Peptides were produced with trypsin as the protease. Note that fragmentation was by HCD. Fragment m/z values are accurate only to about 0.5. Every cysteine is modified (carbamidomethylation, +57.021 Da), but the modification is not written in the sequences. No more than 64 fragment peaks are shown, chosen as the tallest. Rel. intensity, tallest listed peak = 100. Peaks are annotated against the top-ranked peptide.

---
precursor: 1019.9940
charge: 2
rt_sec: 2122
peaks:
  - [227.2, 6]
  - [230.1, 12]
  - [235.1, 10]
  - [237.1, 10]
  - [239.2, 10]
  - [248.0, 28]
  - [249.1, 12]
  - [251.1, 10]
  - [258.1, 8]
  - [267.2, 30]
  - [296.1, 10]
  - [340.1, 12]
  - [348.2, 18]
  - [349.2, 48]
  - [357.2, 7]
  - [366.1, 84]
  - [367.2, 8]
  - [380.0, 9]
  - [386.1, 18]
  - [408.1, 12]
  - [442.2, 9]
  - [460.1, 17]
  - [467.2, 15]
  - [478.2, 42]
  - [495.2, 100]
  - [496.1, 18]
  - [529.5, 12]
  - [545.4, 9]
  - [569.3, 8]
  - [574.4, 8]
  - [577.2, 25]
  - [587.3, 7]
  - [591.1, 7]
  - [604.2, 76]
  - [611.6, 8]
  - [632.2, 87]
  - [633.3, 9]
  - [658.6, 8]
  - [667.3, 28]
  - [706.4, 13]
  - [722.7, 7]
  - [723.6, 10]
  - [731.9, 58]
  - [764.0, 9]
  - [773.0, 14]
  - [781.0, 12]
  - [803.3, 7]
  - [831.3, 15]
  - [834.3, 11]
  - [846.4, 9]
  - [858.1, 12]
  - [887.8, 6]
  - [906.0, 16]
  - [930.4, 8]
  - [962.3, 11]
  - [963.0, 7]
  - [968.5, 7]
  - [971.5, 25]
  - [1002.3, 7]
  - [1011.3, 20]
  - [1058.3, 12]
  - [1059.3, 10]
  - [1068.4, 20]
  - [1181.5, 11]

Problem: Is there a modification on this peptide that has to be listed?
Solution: No, none to report.

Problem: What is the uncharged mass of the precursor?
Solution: From (m/z − 1.00728) × 2 we get 2037.973 Da.

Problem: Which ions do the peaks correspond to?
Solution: 248.0 y2, 349.2 y3, 478.2 y4, 577.2 y5, 706.4 y6, 834.3 y7, 1068.4 y9, 1181.5 y10, 591.1 y10(2+), 906.0 y15(2+), 366.1 b3, 495.2 b4, 632.2 b5, 971.5 b8, 731.9 b12(2+), 230.1 y2-H2O, 348.2 b3-H2O, 467.2 a4, 604.2 a5, 367.2 b3 13C, 496.1 b4 13C, 633.3 b5 13C

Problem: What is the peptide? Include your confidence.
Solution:
1) DLHEHPELSFQEVETTK [99%]

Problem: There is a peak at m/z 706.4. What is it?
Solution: m/z 706.4, ion y6, the last 6 residues (EVETTK), charge 1+.

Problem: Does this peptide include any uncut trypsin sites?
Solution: There are none.

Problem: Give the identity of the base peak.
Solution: The ion at m/z 495.2 is b4, corresponding to the first 4 residues (DLHE), charge 1+.